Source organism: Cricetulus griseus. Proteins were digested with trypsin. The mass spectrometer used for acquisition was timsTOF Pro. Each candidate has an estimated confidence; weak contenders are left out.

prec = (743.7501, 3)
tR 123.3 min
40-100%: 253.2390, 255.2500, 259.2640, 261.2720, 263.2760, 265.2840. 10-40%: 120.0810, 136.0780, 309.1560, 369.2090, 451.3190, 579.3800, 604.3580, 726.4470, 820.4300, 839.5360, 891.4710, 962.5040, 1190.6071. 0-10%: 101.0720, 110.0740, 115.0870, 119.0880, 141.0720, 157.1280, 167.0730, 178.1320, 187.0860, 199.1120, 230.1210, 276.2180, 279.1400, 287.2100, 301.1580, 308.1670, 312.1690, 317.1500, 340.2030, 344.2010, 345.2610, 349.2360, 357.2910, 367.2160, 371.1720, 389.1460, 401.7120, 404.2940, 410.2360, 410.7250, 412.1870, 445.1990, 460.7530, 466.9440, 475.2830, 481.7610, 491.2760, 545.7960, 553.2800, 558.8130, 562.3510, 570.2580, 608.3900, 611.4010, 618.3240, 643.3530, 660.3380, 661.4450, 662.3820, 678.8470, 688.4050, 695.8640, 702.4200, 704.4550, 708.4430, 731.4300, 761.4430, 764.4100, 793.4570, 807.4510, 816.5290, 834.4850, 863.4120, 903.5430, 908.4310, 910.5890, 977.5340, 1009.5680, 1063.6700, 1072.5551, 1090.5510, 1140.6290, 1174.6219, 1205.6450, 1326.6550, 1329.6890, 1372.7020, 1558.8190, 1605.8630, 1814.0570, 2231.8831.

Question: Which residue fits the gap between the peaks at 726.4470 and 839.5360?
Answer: Gap: 113.0890 | Match: leucine or isoleucine (L/I) | Residue mass: 113.0841

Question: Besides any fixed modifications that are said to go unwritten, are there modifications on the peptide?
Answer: Yes, it is modified: a TMTpro tag on the N-terminus and a TMTpro tag on K15.

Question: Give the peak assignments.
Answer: y1 +K(tmtpro) (451.3190), y2 +Q (579.3800), y3 +F (726.4470), y4 +L (839.5360), b2 +(tmtpro)-AD (491.2760), b3 +L (604.3580), b5 +TD (820.4300), b6 +A (891.4710), b7 +A (962.5040), b8 +Q (1090.5510), y2-NH3 (562.3510), b8-H2O (1072.5551), b11-H2O (1372.7020), imm Q (101.0720), imm F (120.0810)

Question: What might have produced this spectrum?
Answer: (tmtpro)-ADLTDAAQTQALFQK(tmtpro) (confident, 99%)

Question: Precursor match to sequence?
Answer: Theoretical m/z = 743.7505, thus error = -0.6 ppm.